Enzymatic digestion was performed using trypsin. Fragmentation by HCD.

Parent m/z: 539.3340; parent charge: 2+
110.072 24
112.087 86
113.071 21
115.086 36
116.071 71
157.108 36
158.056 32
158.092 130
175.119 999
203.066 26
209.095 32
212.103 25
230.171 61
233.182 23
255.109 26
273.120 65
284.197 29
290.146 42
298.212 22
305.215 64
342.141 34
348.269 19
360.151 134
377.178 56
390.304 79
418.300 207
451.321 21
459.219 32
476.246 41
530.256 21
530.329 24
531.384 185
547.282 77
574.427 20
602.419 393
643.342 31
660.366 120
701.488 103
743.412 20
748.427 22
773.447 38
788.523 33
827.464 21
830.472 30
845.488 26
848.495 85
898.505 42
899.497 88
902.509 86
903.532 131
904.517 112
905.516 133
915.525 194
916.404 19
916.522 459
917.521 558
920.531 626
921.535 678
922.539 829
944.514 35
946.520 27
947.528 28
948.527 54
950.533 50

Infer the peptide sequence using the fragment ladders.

Precursor at m/z 539.3340 and 2+, hence neutral mass 1076.653 Da.

y ions, from the C-terminus, starting at water plus a proton (19.018):
y1 175.119: +156.101 = R
y2 290.146: +115.027 = D
y3 377.178: +87.032 = S
y4 476.246: +99.068 = V
y5 547.282: +71.036 = A
y6 660.366: +113.084 = L/I
Delta mass, final y ion to intact peptide (MH+): 417.29 = L/I with the terminal +304.21

b ions, from the N-terminus, starting at a proton (1.007):
b1 418.300: +417.293 = L/I with the terminal +304.21
b2 531.384: +113.084 = L/I
b3 602.419: +71.035 = A
b4 701.488: +99.069 = V
b5 788.523: +87.035 = S
Subtracting water and the last b ion from MH+: 271.13 = a gap consistent with D + R

Sequence matched: (+304.21)-LLAVSDR (theoretical mass 1076.651 Da). Caveat: nothing in these steps tells L from I.

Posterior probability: 99%
Assigned peaks: R-NH3 immonium = 112.087; y1-H2O = 157.108; y1-NH3 = 158.092; y1 = 175.119; y2-NH3 = 273.120; internal LAV = 284.197; y2 = 290.146; whole tag = 305.215; y3-NH3 = 360.151; y3 = 377.178; a1 = 390.304; b1 = 418.300; y4-NH3 = 459.219; y4 = 476.246; y5-NH3 = 530.256; prec-H2O++ = 530.329; b2 = 531.384; y5 = 547.282; a3 = 574.427; b3 = 602.419; y6-NH3 = 643.342; y6 = 660.366; b4 = 701.488; b5 = 788.523